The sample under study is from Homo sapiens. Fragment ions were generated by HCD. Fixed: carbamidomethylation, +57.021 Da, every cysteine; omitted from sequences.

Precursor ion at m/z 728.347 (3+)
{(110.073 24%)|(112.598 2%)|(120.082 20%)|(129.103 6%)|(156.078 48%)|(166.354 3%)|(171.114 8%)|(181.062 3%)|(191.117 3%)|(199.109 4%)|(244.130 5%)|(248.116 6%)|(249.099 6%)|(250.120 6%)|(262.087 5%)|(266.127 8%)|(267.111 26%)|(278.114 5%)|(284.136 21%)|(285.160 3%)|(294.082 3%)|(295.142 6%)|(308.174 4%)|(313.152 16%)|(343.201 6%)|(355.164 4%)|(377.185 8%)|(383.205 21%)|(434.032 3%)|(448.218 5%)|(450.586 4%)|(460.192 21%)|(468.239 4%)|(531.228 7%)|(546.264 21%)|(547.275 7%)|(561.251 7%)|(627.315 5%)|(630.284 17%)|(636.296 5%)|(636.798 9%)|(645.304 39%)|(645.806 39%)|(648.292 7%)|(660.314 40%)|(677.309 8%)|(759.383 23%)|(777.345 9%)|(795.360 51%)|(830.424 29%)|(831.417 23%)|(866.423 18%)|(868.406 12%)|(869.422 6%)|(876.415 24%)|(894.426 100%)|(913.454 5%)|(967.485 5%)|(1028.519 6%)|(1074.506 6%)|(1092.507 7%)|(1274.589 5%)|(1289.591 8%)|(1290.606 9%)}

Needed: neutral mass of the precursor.
Result 2182.019 Da; calc: (m/z − 1.00728) × 3.

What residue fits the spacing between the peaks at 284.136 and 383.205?
With a residue mass of 99.068, valine (V) matches the gap of 99.069.

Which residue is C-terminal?
Histidine [H].

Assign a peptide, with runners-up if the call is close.
KDSETSFVPTNM[Oxidation]AVNYVQH, 99%

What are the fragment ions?
110.073,imm H
120.082,imm F
156.078,y1
171.114,internal AV
199.109,internal PT
244.130,b2
250.120,internal NY-CO
262.087,internal NM[Oxidation]
266.127,y2-H2O
267.111,y2-NH3
278.114,internal NY
284.136,y2
313.152,b3-H2O
377.185,internal VNY
383.205,y3
448.218,internal AVNY
460.192,internal PTNM[Oxidation]
531.228,internal PTNM[Oxidation]A
546.264,y4
561.251,b5
630.284,b6-H2O
636.296,y11-H2O++
636.798,y11-NH3++
645.304,y11++
645.806,y11++ 13C
648.292,b6
660.314,y5
677.309,b12++
759.383,y6
777.345,b7-H2O
795.360,b7
830.424,y7
876.415,b8-H2O
894.426,b8
913.454,y8-CH4SO
1074.506,b10-H2O
1092.507,b10
1289.591,y11